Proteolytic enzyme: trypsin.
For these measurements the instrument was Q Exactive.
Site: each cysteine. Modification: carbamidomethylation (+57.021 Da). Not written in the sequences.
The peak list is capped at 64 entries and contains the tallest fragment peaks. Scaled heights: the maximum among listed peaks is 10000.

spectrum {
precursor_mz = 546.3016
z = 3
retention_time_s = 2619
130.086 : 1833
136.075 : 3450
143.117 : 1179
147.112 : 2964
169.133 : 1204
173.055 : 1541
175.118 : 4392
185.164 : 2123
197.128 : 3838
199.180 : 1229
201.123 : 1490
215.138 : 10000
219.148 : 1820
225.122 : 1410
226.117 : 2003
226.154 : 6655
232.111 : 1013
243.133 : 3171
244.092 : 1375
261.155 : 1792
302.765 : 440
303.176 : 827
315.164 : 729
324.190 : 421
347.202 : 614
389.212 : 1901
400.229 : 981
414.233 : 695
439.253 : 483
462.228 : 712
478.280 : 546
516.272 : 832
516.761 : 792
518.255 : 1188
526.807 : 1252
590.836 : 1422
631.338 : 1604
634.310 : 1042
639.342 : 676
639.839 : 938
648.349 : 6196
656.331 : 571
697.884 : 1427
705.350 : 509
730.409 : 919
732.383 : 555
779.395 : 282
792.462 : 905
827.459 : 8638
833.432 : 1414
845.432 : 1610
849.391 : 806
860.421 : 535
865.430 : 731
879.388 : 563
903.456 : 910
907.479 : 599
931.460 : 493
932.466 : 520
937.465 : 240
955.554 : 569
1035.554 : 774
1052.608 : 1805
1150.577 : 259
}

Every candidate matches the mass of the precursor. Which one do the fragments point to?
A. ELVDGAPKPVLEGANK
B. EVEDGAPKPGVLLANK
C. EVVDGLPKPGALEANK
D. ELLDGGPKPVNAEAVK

Option A. Matched b and y ion counts: 17 for A, 3 for B, 2 for C and 12 for D.

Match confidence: secure
Ion assignments: 130.086 (y1-NH3); 147.112 (y1); 169.133 (PV-CO internal); 173.055 (DG internal); 197.128 (PV internal); 215.138 (a2); 225.122 (b2-H2O); 226.117 (GAP internal); 226.154 (PK internal); 243.133 (b2); 244.092 (DGA internal); 261.155 (y2); 315.164 (y3-NH3); 324.190 (b3-H2O); 389.212 (y4); 414.233 (y8++); 439.253 (PVLE internal); 478.280 (y9++); 518.255 (y5); 526.807 (y10++); 590.836 (y12++); 631.338 (y6); 639.342 (y13-H2O++); 639.839 (y13-NH3++); 648.349 (y13++); 697.884 (y14++); 730.409 (y7); 827.459 (y8); 907.479 (b9); 955.554 (y9); 1052.608 (y10)